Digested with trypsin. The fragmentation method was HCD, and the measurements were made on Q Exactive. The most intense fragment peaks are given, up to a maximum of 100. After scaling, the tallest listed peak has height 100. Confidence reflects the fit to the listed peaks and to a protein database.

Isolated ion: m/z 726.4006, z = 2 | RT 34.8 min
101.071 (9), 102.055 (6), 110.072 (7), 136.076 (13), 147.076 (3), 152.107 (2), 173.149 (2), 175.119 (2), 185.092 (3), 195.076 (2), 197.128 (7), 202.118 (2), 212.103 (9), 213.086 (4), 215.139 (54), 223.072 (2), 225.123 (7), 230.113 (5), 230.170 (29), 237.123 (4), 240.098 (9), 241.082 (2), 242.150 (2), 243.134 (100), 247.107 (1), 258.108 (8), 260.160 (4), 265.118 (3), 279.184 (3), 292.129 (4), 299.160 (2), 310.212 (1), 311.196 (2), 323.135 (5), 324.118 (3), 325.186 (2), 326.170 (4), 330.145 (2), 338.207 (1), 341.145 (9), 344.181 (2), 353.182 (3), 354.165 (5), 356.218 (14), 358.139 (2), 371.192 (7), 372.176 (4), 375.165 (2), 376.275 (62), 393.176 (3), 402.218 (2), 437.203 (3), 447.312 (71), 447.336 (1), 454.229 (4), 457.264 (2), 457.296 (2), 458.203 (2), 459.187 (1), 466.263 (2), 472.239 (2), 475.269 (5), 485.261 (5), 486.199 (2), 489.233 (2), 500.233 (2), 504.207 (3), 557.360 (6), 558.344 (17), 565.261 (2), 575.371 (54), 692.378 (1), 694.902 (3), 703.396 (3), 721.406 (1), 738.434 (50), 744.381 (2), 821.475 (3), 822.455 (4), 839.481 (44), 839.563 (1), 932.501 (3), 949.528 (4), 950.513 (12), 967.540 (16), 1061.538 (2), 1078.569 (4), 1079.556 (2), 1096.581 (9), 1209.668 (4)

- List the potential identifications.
  #1 LELEQTYQAK[+229.1629], high, 99%

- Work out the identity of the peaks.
  243.134,b2
447.312,y2
376.275,y1
215.139,a2
575.371,y3
738.434,y4
839.481,y5
230.170,cleaved tag
558.344,y3-NH3
967.540,y6
356.218,b3
136.076,Y immonium
950.513,y6-NH3
240.098,int EQ-H2O
101.071,Q immonium
1096.581,y7
212.103,int QT-H2O
258.108,int EQ
371.192,int LEQ
225.123,b2-H2O
102.055,E immonium
557.360,y3-H2O
475.269,y6-H2O 2+
354.165,int ELE-H2O
230.113,int QT
485.261,b4
292.129,int YQ
237.123,int TY-CO
372.176,int ELE
1209.668,y8
949.528,y6-H2O
822.455,y5-NH3
1078.569,y7-H2O
821.475,y5-H2O
265.118,int TY
353.182,int LEQ-H2O
393.176,int QTY
202.118,int QT-CO
1079.556,y7-NH3
457.264,a4
375.165,int QTY-H2O
472.239,int LEQT
500.233,int ELEQ
338.207,b3-H2O
247.107,int TY-H2O
721.406,y4-NH3

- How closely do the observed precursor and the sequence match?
  The calculated m/z equals 726.4008; accordingly, the error equals -0.3 ppm.

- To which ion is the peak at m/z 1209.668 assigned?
  The signal at m/z 1209.668 corresponds to y8, namely the last 8 residues (LEQTYQAK), charge 1+.